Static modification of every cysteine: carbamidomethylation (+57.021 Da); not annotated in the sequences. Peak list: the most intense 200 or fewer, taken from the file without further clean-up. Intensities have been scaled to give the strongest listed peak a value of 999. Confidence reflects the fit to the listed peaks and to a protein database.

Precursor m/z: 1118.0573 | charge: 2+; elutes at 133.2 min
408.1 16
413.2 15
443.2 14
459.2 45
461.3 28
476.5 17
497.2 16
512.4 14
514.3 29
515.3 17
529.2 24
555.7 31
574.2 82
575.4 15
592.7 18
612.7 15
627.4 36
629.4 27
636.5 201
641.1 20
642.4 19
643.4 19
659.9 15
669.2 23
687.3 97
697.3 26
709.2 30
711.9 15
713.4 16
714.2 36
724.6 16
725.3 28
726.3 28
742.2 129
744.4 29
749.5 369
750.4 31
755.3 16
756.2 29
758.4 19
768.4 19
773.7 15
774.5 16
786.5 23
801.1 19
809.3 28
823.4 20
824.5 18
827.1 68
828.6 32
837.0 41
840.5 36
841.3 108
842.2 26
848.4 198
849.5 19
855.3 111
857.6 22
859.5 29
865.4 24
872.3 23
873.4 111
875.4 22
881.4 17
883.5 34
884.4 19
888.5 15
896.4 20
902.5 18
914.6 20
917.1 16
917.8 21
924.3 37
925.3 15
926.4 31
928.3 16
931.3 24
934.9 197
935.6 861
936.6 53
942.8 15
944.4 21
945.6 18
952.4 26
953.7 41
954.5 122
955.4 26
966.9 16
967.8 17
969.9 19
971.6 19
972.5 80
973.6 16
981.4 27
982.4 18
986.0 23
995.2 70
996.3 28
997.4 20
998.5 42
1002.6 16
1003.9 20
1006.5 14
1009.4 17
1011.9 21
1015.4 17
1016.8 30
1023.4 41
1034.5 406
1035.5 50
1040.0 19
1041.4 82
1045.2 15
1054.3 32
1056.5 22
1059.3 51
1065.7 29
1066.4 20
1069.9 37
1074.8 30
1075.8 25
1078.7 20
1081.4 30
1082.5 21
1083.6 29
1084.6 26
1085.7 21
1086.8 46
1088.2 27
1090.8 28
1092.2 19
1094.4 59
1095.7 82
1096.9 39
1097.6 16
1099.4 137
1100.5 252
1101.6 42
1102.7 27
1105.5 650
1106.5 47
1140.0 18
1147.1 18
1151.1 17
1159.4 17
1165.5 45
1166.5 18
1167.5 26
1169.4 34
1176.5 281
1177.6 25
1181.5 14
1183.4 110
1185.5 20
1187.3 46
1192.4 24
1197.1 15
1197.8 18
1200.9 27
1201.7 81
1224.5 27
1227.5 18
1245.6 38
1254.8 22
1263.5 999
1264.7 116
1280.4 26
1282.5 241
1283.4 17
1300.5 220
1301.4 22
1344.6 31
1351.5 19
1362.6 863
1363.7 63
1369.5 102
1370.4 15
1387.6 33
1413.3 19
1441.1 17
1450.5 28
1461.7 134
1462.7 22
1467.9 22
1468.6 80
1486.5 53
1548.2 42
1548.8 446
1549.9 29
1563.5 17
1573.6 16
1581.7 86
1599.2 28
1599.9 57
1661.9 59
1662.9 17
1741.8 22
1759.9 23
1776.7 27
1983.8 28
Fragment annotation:
y5 636.5
y6 749.5
y7 848.4
y8 935.6
y9 1034.5
y10 1105.5
y11 1176.5
y12 1263.5
y13 1362.6
y14 1461.7
y15 1548.8
y16 1661.9
b5 574.2
b6 687.3
b8 873.4
b9 972.5
b10 1059.3
b12 1201.7
b13 1300.5
b14 1387.6
b16 1599.9
y12-H2O 1245.6
b6-H2O 669.2
b7-H2O 756.2
b8-H2O 855.3
b9-H2O 954.5
b10-H2O 1041.4
b12-H2O 1183.4
b13-H2O 1282.5
b14-H2O 1369.5
b15-H2O 1468.6
b16-H2O 1581.7
b17-H2O 1741.8
b19-H2O 1983.8
a9 944.4
b5 isotope 575.4
y6 isotope 750.4
y7 isotope 849.5
y8 isotope 936.6
b9-H2O isotope 955.4
b9 isotope 973.6
y9 isotope 1035.5
y10 isotope 1106.5
y11 isotope 1177.6
y12 isotope 1264.7
b13-H2O isotope 1283.4
b13 isotope 1301.4
y13 isotope 1363.7
b14-H2O isotope 1370.4
y14 isotope 1462.7
y15 isotope 1549.9
y16 isotope 1662.9
Ranked matches:
1. LDDDDISVVSAAVSVICELSK - confident
Monoisotopic mass: 2234.0988 Da; Intensity explained: 64%; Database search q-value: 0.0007; Source protein: AP-3 complex subunit delta (APL5, Q08951); Species: Saccharomyces cerevisiae; Measured neutral mass: 2234.100 Da; Residues the ladder does not order: L1-D5, C17-K21

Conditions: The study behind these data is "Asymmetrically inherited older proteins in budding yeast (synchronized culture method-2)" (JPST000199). Sample species: Saccharomyces cerevisiae. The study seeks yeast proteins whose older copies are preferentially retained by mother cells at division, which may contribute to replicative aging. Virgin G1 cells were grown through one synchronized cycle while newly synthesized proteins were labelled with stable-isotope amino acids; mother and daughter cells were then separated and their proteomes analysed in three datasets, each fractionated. The sample: run type: fraction series; material: daughter cells; time: one synchronized cell cycle from virgin G1 cells; fraction: 1. Digested with trypsin. The instrument used was LTQ Orbitrap. Low-resolution MS/MS; allow 0.5 m/z on fragment masses.